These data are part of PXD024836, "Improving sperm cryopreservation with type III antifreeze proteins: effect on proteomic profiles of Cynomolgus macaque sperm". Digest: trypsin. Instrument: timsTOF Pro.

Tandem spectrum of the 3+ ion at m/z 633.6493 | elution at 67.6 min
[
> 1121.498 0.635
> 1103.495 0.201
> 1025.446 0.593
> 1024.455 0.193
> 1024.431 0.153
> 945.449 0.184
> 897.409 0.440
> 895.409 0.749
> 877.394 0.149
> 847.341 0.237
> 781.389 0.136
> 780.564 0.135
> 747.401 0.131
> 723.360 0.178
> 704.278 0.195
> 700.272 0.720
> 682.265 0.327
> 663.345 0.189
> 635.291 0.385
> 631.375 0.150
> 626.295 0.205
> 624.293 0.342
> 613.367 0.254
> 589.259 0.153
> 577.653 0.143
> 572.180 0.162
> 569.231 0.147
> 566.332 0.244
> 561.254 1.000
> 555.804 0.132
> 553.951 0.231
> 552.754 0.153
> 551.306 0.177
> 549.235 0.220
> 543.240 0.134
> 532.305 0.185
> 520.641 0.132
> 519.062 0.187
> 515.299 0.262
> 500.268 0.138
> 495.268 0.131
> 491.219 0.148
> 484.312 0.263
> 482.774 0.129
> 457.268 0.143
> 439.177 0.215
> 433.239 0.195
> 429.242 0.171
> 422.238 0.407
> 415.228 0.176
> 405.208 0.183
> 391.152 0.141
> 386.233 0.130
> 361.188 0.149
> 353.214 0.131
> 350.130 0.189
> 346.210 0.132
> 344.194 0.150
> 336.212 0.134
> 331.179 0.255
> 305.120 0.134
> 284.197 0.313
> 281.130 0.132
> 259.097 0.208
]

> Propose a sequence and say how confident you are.
IAVVTFFPEN(deam)GVSDFQK
P(correct): 98%

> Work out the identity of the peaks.
y10^2+	561.25
y8	895.41
y10	1121.50
y3	422.24
y5	624.29
b3	284.20
b5	484.31
b6-H2O	613.37
y10-H2O	1103.50
y9	1024.46
internal-SDF	350.13
y3-NH3	405.21
y6	723.36
b6	631.38
y8-H2O	877.39

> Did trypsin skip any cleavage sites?
No missed cleavages.

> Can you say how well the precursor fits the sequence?
Expected m/z 633.6560; deviation -10.6 ppm.